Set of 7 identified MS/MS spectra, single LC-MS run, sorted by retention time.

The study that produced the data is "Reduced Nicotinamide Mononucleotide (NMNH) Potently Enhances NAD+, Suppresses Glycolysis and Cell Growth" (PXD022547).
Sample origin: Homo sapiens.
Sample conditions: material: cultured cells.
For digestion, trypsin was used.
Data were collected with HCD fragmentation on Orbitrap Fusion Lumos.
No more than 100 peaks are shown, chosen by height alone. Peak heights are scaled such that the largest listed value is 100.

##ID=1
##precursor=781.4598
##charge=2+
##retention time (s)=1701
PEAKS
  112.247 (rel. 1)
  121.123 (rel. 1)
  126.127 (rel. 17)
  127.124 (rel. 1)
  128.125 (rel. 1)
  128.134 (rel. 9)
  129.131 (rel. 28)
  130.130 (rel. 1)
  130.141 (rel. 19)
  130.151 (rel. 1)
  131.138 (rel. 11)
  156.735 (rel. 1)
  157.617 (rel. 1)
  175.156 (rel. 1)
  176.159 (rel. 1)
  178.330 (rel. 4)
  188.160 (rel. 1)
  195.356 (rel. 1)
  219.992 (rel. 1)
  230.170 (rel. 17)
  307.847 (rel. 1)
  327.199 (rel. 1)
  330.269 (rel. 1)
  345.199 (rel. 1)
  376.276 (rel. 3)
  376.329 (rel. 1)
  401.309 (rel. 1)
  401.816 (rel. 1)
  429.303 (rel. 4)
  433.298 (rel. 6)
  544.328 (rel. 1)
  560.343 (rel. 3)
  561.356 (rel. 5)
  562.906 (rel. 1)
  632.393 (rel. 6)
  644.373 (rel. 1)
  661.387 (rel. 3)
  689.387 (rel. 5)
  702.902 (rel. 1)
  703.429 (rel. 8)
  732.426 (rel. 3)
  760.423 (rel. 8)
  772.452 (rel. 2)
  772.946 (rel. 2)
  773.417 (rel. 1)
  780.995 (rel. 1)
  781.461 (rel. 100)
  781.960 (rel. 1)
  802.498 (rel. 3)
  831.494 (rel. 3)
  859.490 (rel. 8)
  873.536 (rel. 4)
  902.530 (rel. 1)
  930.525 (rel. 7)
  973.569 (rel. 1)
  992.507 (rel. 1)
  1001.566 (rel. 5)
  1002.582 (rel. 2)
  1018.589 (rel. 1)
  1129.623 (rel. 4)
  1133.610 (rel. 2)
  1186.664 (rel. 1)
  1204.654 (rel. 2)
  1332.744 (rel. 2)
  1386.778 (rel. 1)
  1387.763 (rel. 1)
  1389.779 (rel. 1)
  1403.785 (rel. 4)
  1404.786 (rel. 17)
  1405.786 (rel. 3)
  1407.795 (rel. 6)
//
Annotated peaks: y1 +K[TMT6plex] at 376.276 | y2 +G at 433.298 | y3 +Q at 561.356 | y4 +A at 632.393 | y5 +A at 703.429 | y6 +V at 802.498 | y7 +A at 873.536 | y8 +E at 1002.582 | y9 +M at 1133.610 | y10 +A at 1204.654 | b2 +K[TMT6plex]A at 429.303 | b3 +M at 560.343 | b4 +E at 689.387 | b5 +A at 760.423 | b6 +V at 859.490 | b7 +A at 930.525 | b8 +A at 1001.566 | b9 +Q at 1129.623 | y3-NH3 at 544.328 | a1 at 330.269 | a2 at 401.309 | a4 at 661.387 | a5 at 732.426 | a6 at 831.494 | a7 at 902.530 | a8 at 973.569 | precursor-H2O²⁺ at 772.452 | precursor-NH3²⁺ at 772.946 | precursor²⁺ at 781.461 | tag ion at 230.170 | reporter ion at 126.127 | reporter ion at 127.124 | reporter ion at 128.125 | reporter ion at 128.134 | reporter ion at 129.131 | reporter ion at 130.130 | reporter ion at 130.141 | reporter ion at 131.138 | precursor²⁺ isotope at 781.960
Peptide candidates:
- K[TMT6plex]AMEAVAAQGK[TMT6plex] (prob. 95%)
Matched intensity: 85%

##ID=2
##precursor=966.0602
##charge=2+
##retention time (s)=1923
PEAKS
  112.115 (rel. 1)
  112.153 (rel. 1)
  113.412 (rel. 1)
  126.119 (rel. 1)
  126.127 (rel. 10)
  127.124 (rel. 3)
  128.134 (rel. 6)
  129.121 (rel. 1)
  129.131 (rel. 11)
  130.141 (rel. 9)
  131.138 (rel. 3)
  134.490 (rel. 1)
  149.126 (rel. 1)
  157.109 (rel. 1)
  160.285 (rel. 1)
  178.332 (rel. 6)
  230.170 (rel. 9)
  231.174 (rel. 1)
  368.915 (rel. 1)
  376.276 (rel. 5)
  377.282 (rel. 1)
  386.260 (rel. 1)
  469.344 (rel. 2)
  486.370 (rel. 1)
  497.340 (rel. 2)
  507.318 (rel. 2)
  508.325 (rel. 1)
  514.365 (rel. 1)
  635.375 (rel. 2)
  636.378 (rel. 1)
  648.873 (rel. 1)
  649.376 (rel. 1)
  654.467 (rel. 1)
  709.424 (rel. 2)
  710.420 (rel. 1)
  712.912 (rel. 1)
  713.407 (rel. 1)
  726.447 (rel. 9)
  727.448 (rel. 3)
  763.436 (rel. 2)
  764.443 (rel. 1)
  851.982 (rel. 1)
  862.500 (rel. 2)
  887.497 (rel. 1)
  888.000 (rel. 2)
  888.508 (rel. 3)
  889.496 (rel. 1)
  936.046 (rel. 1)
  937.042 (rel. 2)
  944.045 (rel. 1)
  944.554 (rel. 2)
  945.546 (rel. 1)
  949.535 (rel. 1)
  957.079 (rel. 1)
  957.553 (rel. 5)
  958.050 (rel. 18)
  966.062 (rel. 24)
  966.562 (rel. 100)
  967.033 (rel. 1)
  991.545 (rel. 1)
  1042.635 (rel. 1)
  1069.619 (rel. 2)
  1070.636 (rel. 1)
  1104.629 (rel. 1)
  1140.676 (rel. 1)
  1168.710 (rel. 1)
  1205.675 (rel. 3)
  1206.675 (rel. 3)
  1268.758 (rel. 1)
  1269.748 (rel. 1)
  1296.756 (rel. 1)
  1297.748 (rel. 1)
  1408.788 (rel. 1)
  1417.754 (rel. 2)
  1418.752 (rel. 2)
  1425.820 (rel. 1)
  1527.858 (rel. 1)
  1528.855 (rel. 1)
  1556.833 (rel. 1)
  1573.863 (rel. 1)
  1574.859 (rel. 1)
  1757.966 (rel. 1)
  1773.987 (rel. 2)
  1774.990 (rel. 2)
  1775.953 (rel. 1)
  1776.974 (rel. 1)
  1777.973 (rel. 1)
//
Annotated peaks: y1 +K[TMT6plex] at 376.276 | y2 +M at 507.318 | y3 +Q at 635.375 | y4 +Q at 763.436 | y5 +V at 862.500 | y6 +E at 991.545 | y7 +I at 1104.629 | y8 +T at 1205.675 | y10 +PD at 1417.754 | y11 +K[TMT6plex] at 1774.990 | y11²⁺ at 888.000 | b2 +RK[TMT6plex] at 514.365 | b4 +PD at 726.447 | b7 +TIE at 1069.619 | b9 +VQ at 1296.756 | b9²⁺ at 648.873 | b10²⁺ +Q at 712.912 | y11-NH3 at 1757.966 | b2-NH3 at 497.340 | b4-NH3 at 709.424 | a2 at 486.370 | a9 at 1268.758 | precursor-NH3²⁺ at 957.553 | precursor²⁺ at 966.062 | tag ion at 230.170 | reporter ion at 126.119 | reporter ion at 126.127 | reporter ion at 127.124 | reporter ion at 128.134 | reporter ion at 129.131 | reporter ion at 130.141 | reporter ion at 131.138 | tag ion isotope at 231.174 | y1 isotope at 377.282 | y2 isotope at 508.325 | y3 isotope at 636.378 | b10²⁺ isotope at 713.407 | b4 isotope at 727.448 | y4 isotope at 764.443 | y11²⁺ isotope at 888.508 | y8 isotope at 1206.675 | y10 isotope at 1418.752
Peptide candidates:
- RK[TMT6plex]PDTIEVQQMK[TMT6plex] (prob. 99%)
Matched intensity: 47%

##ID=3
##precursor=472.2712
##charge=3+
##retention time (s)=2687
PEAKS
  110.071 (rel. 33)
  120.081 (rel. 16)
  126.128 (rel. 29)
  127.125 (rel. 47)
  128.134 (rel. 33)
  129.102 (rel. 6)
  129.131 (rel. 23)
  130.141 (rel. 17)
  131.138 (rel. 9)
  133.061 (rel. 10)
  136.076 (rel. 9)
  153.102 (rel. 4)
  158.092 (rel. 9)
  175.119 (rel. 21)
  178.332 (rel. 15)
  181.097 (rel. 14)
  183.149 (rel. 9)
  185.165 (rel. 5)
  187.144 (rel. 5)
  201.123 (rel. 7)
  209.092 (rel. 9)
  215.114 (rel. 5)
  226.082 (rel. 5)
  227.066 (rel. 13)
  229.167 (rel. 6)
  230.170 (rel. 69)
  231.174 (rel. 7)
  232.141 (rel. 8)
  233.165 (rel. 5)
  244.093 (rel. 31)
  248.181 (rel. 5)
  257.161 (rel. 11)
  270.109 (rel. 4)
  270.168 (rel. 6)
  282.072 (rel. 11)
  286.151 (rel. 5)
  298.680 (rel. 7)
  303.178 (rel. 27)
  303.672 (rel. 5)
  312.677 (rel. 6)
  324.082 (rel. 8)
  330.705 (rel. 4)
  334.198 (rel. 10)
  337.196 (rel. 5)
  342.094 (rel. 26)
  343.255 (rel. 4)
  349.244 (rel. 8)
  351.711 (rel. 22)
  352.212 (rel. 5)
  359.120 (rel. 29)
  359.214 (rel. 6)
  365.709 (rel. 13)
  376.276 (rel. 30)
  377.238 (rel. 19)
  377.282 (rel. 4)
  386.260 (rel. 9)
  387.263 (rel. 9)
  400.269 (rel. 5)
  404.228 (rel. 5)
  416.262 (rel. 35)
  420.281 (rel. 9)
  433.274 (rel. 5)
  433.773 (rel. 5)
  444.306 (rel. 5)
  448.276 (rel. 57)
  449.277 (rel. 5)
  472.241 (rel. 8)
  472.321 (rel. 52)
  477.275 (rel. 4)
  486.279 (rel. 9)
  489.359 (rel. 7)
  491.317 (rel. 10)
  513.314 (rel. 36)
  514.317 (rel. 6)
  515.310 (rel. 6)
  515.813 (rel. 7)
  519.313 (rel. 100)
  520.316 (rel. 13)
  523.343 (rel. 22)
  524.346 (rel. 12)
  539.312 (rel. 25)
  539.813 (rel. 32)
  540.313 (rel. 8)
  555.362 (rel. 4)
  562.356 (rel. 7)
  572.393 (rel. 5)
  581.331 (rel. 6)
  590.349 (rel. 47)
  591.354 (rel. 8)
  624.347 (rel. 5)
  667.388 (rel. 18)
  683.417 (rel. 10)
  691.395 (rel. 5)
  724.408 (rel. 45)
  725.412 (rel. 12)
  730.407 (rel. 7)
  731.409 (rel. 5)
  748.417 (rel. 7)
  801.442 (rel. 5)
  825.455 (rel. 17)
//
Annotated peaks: y1 +R at 175.119 | y2 +G at 232.141 | y3 +A at 303.178 | y4 +I at 416.262 | y5 +P at 513.314 | y5²⁺ at 257.161 | y6²⁺ +T[Dehydrated] at 298.680 | y7 +A at 667.388 | y7²⁺ at 334.198 | y8 +G at 724.408 | y9 +T at 825.455 | b1 +[TMT6plex]-F at 377.238 | b2 +A at 448.276 | b3 +A at 519.313 | b4 +A at 590.349 | b5 +T at 691.395 | b6 +G at 748.417 | y1-NH3 at 158.092 | y2-NH3 at 215.114 | y3-NH3 at 286.151 | y9-H2O²⁺ at 404.228 | b6-H2O at 730.407 | b7-H2O at 801.442 | a1 at 349.244 | a2 at 420.281 | a3 at 491.317 | a4 at 562.356 | internal T[Dehydrated]P-CO at 153.102 | internal T[Dehydrated]P at 181.097 | Imm-F at 120.081 | tag ion at 230.170 | reporter ion at 126.128 | reporter ion at 127.125 | reporter ion at 128.134 | reporter ion at 129.131 | reporter ion at 130.141 | reporter ion at 131.138 | tag ion isotope at 231.174 | b2 isotope at 449.277 | y5 isotope at 514.317 | b3 isotope at 520.316 | b4 isotope at 591.354 | y8 isotope at 725.412 | b6-H2O isotope at 731.409
Peptide candidates:
- [TMT6plex]-FAAATGAT[Dehydrated]PIAGR (prob. 90%)
Matched intensity: 58%

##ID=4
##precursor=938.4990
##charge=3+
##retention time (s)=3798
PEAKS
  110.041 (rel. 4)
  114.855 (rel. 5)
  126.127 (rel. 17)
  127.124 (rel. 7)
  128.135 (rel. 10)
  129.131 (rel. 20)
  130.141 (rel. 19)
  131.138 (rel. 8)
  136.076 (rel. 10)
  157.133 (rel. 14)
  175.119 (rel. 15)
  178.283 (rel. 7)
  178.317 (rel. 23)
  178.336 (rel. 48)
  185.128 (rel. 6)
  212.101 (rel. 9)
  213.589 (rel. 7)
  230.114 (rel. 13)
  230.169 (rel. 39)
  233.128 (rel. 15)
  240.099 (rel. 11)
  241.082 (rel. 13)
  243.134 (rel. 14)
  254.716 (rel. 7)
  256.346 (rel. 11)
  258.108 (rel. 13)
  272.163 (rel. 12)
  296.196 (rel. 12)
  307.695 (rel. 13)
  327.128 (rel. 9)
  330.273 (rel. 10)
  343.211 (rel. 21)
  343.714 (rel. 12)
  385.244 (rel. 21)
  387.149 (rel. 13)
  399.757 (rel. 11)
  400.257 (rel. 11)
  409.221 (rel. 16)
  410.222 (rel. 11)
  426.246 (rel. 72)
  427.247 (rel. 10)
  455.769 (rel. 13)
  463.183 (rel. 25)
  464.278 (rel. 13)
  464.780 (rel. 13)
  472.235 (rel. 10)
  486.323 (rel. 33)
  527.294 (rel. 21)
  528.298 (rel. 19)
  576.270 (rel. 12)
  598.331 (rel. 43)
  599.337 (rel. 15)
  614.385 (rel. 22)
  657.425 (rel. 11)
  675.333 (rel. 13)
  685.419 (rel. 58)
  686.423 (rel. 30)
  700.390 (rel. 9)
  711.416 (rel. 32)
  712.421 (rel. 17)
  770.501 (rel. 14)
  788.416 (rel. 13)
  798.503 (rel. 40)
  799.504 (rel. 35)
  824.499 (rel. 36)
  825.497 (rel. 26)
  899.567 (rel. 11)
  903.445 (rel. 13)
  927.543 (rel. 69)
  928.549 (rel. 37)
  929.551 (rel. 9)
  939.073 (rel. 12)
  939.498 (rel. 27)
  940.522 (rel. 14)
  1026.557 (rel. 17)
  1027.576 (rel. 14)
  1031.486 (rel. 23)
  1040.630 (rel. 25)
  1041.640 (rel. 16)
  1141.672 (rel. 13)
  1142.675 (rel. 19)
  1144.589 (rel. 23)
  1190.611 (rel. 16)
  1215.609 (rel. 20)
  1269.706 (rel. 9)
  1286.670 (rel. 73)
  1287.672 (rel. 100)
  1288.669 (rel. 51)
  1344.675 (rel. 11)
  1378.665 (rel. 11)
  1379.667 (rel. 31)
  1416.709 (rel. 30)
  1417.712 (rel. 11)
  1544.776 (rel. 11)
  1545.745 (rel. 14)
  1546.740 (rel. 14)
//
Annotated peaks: y1 +R at 175.119 | y4 +PGP at 426.246 | y5 +T at 527.294 | y6 +A at 598.331 | y7 +I at 711.416 | y8 +I at 824.499 | y10 +SD at 1026.557 | y12 +PY at 1286.670 | y14 +EE at 1544.776 | b2 +K[TMT6plex]Q at 486.323 | b3 +Q at 614.385 | b3²⁺ at 307.695 | b4 +A at 685.419 | b4²⁺ at 343.211 | b5 +I at 798.503 | b5²⁺ at 399.757 | b6 +E at 927.543 | b6²⁺ at 464.278 | b7 +L at 1040.630 | b8 +T at 1141.672 | y4-NH3 at 409.221 | b6-NH3²⁺ at 455.769 | a1 at 330.273 | a4 at 657.425 | internal AI-CO at 157.133 | internal AI at 185.128 | internal TQ-H2O at 212.101 | internal TQ at 230.114 | internal QE-H2O at 240.099 | internal IE at 243.134 | internal QE at 258.108 | internal QEE at 387.149 | internal PYSD at 463.183 | internal PYSDI at 576.270 | Imm-Y at 136.076 | tag ion at 230.169 | reporter ion at 126.127 | reporter ion at 127.124 | reporter ion at 128.135 | reporter ion at 129.131 | reporter ion at 130.141 | reporter ion at 131.138 | b4²⁺ isotope at 343.714 | b5²⁺ isotope at 400.257 | y4 isotope at 427.247 | b6²⁺ isotope at 464.780 | y6 isotope at 599.337 | b4 isotope at 686.423 | y7 isotope at 712.421 | b5 isotope at 799.504 | y8 isotope at 825.497 | b6 isotope at 928.549 | b6 2nd isotope at 929.551 | b7 isotope at 1041.640 | y12 isotope at 1287.672 | y12 2nd isotope at 1288.669
Peptide candidates:
- K[TMT6plex]QQAIELTQEEPYSDIIATPGPR (prob. 99%)
Matched intensity: 69%

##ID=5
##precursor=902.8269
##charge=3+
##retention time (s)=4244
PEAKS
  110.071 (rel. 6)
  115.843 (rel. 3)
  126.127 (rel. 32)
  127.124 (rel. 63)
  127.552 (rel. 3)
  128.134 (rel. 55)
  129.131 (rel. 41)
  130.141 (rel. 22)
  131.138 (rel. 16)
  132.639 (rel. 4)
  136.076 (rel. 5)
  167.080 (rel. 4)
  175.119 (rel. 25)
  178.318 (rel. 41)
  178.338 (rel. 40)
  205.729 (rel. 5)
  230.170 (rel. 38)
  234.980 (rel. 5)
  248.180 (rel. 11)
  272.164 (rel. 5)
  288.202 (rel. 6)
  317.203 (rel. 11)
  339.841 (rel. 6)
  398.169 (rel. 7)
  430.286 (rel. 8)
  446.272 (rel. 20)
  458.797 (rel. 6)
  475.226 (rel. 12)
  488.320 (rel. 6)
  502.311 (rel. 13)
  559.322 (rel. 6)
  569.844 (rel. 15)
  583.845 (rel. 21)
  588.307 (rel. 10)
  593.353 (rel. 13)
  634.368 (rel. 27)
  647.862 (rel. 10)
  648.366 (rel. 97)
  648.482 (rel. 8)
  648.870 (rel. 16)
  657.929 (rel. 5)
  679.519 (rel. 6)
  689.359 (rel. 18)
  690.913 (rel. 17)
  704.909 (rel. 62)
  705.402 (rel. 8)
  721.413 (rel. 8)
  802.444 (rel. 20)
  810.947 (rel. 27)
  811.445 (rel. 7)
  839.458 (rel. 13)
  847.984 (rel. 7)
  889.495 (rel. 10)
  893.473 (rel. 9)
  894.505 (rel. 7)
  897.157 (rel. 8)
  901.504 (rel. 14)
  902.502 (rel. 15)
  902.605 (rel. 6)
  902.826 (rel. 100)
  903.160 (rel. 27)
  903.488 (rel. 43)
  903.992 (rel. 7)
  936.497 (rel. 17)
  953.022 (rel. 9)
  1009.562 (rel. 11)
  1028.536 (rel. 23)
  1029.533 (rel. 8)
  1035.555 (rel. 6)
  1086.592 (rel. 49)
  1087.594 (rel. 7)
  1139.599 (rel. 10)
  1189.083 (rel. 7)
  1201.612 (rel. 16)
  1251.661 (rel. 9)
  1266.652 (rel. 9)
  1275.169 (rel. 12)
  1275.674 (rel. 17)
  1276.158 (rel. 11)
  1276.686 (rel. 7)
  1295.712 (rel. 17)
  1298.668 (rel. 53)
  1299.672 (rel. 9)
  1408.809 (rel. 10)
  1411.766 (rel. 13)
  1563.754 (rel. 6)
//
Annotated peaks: y1 +R at 175.119 | y4 +GNE at 475.226 | y5 +I at 588.307 | y6 +T at 689.359 | y7 +I at 802.444 | y10 +GQV at 1086.592 | y11 +D at 1201.612 | y12 +P at 1298.668 | b1 +[TMT6plex]-S at 317.203 | b2 +L at 430.286 | b4²⁺ +EK[TMT6plex] at 458.797 | b5²⁺ +S at 502.311 | b6²⁺ +Y at 583.845 | b7²⁺ +E at 648.366 | b8 +L at 1408.809 | b8²⁺ at 704.909 | b10²⁺ +PD at 810.947 | b11²⁺ +G at 839.458 | b13²⁺ +QV at 953.022 | b14²⁺ +I at 1009.562 | precursor-NH3³⁺ at 897.157 | precursor³⁺ at 902.826 | internal PDGQ at 398.169 | Imm-Y at 136.076 | tag ion at 230.170 | reporter ion at 126.127 | reporter ion at 127.124 | reporter ion at 128.134 | reporter ion at 129.131 | reporter ion at 130.141 | reporter ion at 131.138 | b7²⁺ isotope at 648.870 | b10²⁺ isotope at 811.445 | precursor³⁺ isotope at 903.160 | precursor³⁺ 2nd isotope at 903.488 | y10 isotope at 1087.594 | y12 isotope at 1299.672
Peptide candidates:
- [TMT6plex]-SLEK[TMT6plex]SYELPDGQVITIGNER (prob. 99%)
Matched intensity: 65%

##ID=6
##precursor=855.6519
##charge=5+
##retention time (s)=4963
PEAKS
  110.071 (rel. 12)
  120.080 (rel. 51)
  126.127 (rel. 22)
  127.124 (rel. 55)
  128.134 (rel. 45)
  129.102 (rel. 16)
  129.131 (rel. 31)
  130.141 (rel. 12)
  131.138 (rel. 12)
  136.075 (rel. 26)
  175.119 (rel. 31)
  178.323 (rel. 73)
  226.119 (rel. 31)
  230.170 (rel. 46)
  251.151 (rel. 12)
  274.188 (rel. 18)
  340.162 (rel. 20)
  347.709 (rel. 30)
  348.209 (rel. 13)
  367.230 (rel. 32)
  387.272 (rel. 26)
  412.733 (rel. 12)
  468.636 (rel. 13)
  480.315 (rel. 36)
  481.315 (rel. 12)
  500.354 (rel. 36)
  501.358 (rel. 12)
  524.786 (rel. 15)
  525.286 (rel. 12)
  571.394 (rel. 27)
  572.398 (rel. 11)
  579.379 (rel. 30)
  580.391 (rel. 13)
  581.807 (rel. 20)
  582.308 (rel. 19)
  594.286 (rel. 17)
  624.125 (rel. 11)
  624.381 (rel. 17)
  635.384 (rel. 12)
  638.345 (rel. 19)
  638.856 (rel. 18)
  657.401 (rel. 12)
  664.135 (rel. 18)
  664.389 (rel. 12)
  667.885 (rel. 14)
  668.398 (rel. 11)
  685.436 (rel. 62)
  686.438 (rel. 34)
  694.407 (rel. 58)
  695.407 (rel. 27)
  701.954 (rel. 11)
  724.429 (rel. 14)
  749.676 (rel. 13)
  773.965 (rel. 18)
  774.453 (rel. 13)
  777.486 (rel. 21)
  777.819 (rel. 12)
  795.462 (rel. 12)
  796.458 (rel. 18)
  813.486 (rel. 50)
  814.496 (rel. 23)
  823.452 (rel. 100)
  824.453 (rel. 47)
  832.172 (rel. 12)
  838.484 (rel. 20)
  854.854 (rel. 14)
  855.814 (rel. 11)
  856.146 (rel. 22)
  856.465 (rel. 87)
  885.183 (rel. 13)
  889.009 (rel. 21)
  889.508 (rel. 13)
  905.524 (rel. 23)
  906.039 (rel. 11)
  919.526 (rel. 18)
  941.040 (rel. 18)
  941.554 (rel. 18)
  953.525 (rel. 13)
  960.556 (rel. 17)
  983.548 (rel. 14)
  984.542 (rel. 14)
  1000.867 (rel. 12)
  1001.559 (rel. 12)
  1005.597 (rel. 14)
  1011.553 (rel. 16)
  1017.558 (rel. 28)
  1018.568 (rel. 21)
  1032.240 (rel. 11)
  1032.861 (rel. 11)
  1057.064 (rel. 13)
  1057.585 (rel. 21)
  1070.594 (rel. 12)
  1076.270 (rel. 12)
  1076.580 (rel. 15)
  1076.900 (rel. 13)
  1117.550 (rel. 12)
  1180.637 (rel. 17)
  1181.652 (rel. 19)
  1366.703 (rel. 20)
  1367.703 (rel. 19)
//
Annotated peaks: y1 +R at 175.119 | y2 +V at 274.188 | y3 +I at 387.272 | y4 +L at 500.354 | y5 +A at 571.394 | y6 +N at 685.436 | y7 +Q at 813.486 | y8 +F at 960.556 | y10 +YG at 1180.637 | y12 +GE at 1366.703 | y15²⁺ +EK[TMT6plex]L at 983.548 | y16²⁺ +F at 1057.064 | y23³⁺ at 1076.900 | b2 +HL at 251.151 | b5 +VDE at 594.286 | y6-NH3 at 668.398 | y7-NH3 at 796.458 | internal PQN at 340.162 | Imm-H at 110.071 | Imm-F at 120.080 | Imm-Y at 136.075 | tag ion at 230.170 | reporter ion at 126.127 | reporter ion at 127.124 | reporter ion at 128.134 | reporter ion at 129.131 | reporter ion at 130.141 | reporter ion at 131.138 | y4 isotope at 501.358 | y5 isotope at 572.398 | y6 isotope at 686.438 | y7 isotope at 814.496 | y12 isotope at 1367.703
Peptide candidates:
- HLVDEPQNLIK[TMT6plex]QNC[Carbamidomethyl]DQFEK[TMT6plex]LGEYGFQNALIVR (prob. 90%)
Matched intensity: 37%

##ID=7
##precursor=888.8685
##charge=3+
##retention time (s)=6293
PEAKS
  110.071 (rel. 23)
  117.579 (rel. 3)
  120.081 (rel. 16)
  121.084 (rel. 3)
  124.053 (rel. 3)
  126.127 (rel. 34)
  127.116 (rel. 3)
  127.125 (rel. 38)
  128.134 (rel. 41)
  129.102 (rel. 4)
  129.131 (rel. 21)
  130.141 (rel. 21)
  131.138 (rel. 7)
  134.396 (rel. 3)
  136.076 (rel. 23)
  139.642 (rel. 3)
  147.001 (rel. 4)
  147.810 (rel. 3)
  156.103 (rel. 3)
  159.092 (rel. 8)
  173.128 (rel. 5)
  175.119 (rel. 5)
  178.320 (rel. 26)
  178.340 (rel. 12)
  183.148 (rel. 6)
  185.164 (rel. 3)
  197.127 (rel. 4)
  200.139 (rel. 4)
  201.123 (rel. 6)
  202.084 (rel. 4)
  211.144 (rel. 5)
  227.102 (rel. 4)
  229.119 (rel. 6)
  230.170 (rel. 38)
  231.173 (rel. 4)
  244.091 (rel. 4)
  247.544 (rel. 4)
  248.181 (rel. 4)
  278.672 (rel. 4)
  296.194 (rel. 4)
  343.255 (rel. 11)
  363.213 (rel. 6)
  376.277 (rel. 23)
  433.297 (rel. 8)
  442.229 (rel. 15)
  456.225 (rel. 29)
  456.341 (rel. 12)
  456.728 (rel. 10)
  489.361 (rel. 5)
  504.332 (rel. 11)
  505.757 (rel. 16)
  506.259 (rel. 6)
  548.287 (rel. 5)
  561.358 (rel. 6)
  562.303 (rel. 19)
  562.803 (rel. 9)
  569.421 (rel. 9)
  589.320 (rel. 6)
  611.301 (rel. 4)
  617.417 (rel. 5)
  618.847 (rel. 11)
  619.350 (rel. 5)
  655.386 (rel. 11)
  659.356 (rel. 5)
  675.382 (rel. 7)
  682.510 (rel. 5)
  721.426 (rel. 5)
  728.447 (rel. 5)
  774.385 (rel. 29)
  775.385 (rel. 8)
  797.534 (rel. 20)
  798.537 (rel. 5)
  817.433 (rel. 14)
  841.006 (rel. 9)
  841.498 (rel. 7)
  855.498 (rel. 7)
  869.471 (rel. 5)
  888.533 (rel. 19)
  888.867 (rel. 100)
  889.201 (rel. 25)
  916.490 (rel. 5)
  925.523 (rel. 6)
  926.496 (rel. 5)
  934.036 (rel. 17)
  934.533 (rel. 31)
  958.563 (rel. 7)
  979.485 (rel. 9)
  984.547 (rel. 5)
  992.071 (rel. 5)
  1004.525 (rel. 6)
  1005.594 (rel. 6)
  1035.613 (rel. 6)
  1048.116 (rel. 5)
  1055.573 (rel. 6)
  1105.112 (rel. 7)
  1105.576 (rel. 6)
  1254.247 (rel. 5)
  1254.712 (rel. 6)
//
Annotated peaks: y1 +R at 175.119 | y6 at 655.386 | y8 +SI at 855.498 | y9 +E at 984.547 | y13²⁺ at 841.006 | y14²⁺ +W at 934.036 | b1 +[TMT6plex]-L at 343.255 | b2 +L at 456.341 | b3 +L at 569.421 | b4 +I at 682.510 | b5 +D at 797.534 | y14-NH3²⁺ at 925.523 | precursor³⁺ at 888.533 | Imm-W at 159.092 | tag ion at 230.170 | reporter ion at 126.127 | reporter ion at 127.125 | reporter ion at 128.134 | reporter ion at 129.131 | reporter ion at 130.141 | reporter ion at 131.138 | tag ion isotope at 231.173 | b5 isotope at 798.537 | precursor³⁺ isotope at 888.867 | precursor³⁺ 2nd isotope at 889.201 | y14²⁺ isotope at 934.533
Peptide candidates:
- [TMT6plex]-LLLIDWPELK[TMT6plex]ESIPVINGR at M+1 (prob. 99%)
Matched intensity: 48%